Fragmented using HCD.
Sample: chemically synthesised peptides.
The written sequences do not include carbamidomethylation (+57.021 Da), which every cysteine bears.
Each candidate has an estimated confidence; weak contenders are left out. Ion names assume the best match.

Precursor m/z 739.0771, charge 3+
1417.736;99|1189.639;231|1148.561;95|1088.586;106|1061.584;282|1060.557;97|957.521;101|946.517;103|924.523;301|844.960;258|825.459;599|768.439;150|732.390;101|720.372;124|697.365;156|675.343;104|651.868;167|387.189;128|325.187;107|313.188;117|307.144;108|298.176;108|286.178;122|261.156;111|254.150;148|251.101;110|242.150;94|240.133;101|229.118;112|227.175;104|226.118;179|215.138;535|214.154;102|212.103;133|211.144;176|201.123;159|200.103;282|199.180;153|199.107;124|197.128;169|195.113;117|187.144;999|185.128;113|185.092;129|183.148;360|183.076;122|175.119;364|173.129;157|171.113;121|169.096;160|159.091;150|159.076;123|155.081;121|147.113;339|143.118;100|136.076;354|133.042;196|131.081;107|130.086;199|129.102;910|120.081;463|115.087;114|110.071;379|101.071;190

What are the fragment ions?
147.113 is y1, 768.439 is y7, 825.459 is y8, 924.523 is y9, 1061.584 is y10, 1189.639 is y12, 651.868 is y13²⁺, 1417.736 is y14, 844.960 is y17²⁺, 215.138 is b2, 286.178 is b3, 129.102 is y1-H2O, 130.086 is y1-NH3, 197.128 is b2-H2O, 187.144 is a2, 242.150 is int. IGA, 254.150 is int. VGP, 313.188 is int. LAQ, 387.189 is int. SALD, 101.071 is Q immonium, 110.071 is H immonium

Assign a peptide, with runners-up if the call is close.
{"TLAQISALDIGAHVGPPRAAEK": 0.99}

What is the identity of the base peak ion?
At m/z 187.144: a2, corresponding to the first 2 residues (TL), charge 1+, minus CO.

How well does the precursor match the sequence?
Calculation gives m/z 739.0780, hence an error of -1.2 ppm.

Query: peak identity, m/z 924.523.
That's y9 at m/z 924.523, in other words the last 9 residues (VGPPRAAEK), charge 1+.